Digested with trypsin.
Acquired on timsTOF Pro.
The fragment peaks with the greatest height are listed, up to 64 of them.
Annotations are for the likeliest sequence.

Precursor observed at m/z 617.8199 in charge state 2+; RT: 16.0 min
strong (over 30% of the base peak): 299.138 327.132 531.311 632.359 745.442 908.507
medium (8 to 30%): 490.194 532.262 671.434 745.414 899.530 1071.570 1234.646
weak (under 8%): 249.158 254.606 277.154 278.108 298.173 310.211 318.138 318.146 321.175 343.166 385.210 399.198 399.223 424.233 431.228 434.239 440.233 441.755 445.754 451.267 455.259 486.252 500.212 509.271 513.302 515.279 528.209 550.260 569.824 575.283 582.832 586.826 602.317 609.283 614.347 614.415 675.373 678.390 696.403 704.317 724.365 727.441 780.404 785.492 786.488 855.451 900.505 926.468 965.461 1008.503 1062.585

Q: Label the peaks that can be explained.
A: 321.175 is y3+, 531.311 is y5+, 632.359 is y6+, 745.442 is y7+, 908.507 is y8+, 1071.570 is y9+, 327.132 is b2+, 490.194 is b3+, 513.302 is y5-H2O+, 614.347 is y6-H2O+, 445.754 is y8-H2O++, 299.138 is a2+, 249.158 is int(YI-CO), 277.154 is int(YI), 298.173 is int(PIS), 399.223 is int(TPIS)

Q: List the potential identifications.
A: YYYITPISSK (confidence 0.99)

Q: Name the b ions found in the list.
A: b2 and b3.